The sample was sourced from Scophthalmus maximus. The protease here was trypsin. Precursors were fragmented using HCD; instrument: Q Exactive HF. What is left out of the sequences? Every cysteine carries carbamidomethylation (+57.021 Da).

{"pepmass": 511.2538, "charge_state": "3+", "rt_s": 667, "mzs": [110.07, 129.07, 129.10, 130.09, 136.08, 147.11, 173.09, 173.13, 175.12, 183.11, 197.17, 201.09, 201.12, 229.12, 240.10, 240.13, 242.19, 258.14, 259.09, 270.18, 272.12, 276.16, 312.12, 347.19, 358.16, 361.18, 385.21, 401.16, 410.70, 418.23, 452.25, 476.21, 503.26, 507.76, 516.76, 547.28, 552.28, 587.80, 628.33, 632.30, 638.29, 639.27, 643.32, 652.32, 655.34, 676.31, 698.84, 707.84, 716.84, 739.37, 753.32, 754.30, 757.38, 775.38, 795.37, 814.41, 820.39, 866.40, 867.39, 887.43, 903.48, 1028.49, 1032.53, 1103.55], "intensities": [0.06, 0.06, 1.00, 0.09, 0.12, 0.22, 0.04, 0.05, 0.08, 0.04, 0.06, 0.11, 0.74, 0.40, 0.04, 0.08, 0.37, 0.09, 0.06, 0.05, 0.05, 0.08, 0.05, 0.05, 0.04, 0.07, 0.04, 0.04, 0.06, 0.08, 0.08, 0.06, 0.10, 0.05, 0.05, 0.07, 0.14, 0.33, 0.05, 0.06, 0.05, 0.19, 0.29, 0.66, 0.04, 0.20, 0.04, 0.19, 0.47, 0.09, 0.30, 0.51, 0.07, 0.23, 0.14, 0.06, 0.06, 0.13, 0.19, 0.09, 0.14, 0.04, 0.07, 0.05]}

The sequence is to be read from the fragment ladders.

The precursor ion (m/z 511.2538, charge 3+) has a neutral mass of 1530.740 Da.

y series from the C-terminal end, starting value H2O + H+ (19.018):
y1 147.11: +128.09 = K
y2 276.16: +129.05 = E
y3 347.19: +71.03 = A
y4 418.23: +71.04 = A
y5 547.28: +129.05 = E
y6 676.31: +129.03 = E
y7 775.38: +99.07 = V
y8 903.48: +128.10 = K
y9 1032.53: +129.05 = E
y10 1103.55: +71.02 = A
From the last y ion to the intact peptide (MH+): 428.20 = a stretch of undetermined residues

b series | from N-terminus | start H+ (1.007):
b2 229.12: +228.11 = possibly D + L/I, or E + V, or M + P
b3 358.16: +129.04 = E
b? 757.38: +399.22 = a stretch of undetermined residues

Between the cleavages of b 358.16 and y 1103.55, by the precursor mass: 71.04 = A

Reading, N- to C-terminus: (228.11 Da)EAAEKVEEAAEK (unresolved stretches are given as masses).

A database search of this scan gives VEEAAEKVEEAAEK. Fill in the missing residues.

228.11: VE, 228.111 by calculation
Total: 1530.741 Da calculated, 1530.740 Da from the precursor.

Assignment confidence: 0.99
Ion assignments: 147.11 [y1] | 276.16 [y2] | 347.19 [y3] | 418.23 [y4] | 547.28 [y5] | 676.31 [y6] | 775.38 [y7] | 903.48 [y8] | 452.25 [y8(2+)] | 1032.53 [y9] | 516.76 [y9(2+)] | 1103.55 [y10] | 552.28 [y10(2+)] | 587.80 [y11(2+)] | 652.32 [y12(2+)] | 716.84 [y13(2+)] | 229.12 [b2] | 358.16 [b3] | 757.38 [b7] | 129.10 [y1-H2O] | 130.09 [y1-NH3] | 258.14 [y2-H2O] | 507.76 [y9-H2O(2+)] | 643.32 [y12-H2O(2+)] | 707.84 [y13-H2O(2+)] | 201.12 [a2] | 173.09 [int(EA-CO)] | 201.09 [int(EA)] | 259.09 [int(EE)] | 272.12 [int(EAA)] | 401.16 [int(EEAA)]